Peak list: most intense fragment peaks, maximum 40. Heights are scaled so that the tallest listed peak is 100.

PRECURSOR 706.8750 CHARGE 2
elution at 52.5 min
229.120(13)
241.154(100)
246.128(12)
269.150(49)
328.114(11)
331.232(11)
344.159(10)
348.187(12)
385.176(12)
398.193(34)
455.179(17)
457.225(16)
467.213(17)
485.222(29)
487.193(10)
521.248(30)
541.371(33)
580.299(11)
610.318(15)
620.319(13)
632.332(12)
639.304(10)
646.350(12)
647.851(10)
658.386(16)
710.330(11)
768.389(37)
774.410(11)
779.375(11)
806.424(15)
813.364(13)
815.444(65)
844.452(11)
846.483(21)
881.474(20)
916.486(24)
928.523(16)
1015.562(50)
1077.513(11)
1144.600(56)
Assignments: 241.154 -> a_2+ | 269.150 -> b_2+ | 331.232 -> y_3+ | 398.193 -> b_3+ | 467.213 -> b_4-H2O+ | 485.222 -> b_4+ | 541.371 -> y_5+ | 580.299 -> b_5-H2O+ | 815.444 -> y_7+ | 928.523 -> y_8+ | 1015.562 -> y_9+ | 1144.600 -> y_10+
Proposed sequence: [Delta:H(2)C(2)]-ELESIC[Carbamidomethyl]NPIIAK (fairly high, 90%)
Modifications: an acetaldehyde adduct on the N-terminus and carbamidomethylation on C6
Calculated monoisotopic mass: 1411.7381 Da
Intensity explained: 53%
Precursor neutral mass: 1411.735 Da
Stretches of unproven order: E1-L2, C6-N7, P8-I9, I10-K12

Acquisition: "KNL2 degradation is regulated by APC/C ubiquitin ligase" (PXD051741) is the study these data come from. Sampled organism(s): Arabidopsis thaliana. Conditions of this sample: extract: IgG bead affinity purification, in-gel tryptic digest. Cleavage enzyme: trypsin. Tandem mass spectra were obtained on maXis.